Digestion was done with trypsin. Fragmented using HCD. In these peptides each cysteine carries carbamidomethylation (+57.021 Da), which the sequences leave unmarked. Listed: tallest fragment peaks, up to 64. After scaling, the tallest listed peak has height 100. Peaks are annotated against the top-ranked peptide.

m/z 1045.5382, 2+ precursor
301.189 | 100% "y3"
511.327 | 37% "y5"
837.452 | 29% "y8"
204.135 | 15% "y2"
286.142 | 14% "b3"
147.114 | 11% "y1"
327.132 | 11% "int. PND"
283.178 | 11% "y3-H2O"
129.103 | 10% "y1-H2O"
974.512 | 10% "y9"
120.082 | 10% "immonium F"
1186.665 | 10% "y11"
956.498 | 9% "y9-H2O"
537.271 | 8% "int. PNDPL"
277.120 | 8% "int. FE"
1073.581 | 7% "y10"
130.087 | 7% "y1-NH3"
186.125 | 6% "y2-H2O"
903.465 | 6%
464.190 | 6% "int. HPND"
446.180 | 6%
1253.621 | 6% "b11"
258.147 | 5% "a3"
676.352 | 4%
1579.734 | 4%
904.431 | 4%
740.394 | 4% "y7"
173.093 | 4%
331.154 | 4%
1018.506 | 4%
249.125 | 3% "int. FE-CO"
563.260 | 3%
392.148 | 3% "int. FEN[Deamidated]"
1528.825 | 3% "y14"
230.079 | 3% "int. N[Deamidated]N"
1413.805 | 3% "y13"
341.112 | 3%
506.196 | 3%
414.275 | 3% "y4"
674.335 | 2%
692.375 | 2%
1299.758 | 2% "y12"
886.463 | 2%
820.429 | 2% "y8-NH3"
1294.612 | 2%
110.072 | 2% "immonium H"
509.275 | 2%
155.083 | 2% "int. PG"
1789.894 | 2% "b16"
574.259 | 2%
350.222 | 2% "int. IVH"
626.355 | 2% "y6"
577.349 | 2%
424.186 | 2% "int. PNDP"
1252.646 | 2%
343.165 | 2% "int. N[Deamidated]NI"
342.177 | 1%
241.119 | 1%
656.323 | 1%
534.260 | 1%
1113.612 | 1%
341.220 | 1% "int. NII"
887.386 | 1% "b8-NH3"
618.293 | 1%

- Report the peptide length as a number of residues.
  19 residues long.

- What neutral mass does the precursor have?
  By the relation M = (m/z − 1.00728) × 2, M is 2089.062 Da.

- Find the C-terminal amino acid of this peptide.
  K, lysine.

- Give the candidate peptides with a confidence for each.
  {"DGIFEN[Deamidated]NIIVHPNDPLPGK": "95%", "DGIFENN[Deamidated]IIVHPNDPLPGK": "5%"}
Positional isomers that this scan does not fully resolve.

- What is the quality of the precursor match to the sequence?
  Calculation gives m/z 1045.5313, hence an error of +6.6 ppm.

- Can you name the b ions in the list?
  b3, b11 and b16.